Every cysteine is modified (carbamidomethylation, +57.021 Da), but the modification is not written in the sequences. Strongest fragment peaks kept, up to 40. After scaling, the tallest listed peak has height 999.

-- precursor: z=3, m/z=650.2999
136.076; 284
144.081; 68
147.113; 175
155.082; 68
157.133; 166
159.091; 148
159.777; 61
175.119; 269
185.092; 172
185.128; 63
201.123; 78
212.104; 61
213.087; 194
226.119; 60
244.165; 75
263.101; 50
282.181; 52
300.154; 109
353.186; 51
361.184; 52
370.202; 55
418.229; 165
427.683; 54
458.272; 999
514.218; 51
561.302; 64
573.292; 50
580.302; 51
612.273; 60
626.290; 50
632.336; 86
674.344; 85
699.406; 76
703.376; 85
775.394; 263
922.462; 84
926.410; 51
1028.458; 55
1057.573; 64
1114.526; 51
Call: PDADKGPWCFTTDPSVR 0.99
Chemical formula: C85H125N23O28S
Calculated mass: 1947.8785 Da
Matched intensity: 49%
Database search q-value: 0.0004
Protein match: Plasminogen (PLG, P00747)
Protein positions: 429-445
Fragment annotation: internal GP 155.082, imm W 159.091, y(1) 175.119, a(2) 185.092, b(2) 213.087, y(4) 458.272, b(9)(2+) 514.218, y(6) 674.344, y(7) 775.394, y(8) 922.462

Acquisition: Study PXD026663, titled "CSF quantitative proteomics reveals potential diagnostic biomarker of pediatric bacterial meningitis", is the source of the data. Sample source (organism): Homo sapiens. The sample: material: cerebrospinal fluid. Digested with trypsin. Measurements were performed with Q Exactive as the instrument. Note that fragments of known charge are reported as if singly charged.